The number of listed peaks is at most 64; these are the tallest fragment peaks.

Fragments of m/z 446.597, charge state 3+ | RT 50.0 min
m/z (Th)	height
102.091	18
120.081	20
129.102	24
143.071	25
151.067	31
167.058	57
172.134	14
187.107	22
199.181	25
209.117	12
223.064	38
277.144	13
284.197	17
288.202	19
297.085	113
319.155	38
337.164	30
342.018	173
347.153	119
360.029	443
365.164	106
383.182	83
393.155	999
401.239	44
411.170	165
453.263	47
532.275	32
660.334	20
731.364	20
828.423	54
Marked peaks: 288.202 y2 | 532.275 y4 | 660.334 y5 | 731.364 y6 | 828.423 y7 | 199.181 a2
Match: LLIGLPAQDELR
How sure: fairly high, 90%
Elemental formula: C60H104N16O18
Calculated mass: 1336.7715 Da
Explained intensity: 6%
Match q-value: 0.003
Observed mass: 1336.769 Da
Residues the ladder does not order: L1-L5, D9-E10, L11-R12

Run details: Peptides were generated by digestion with trypsin.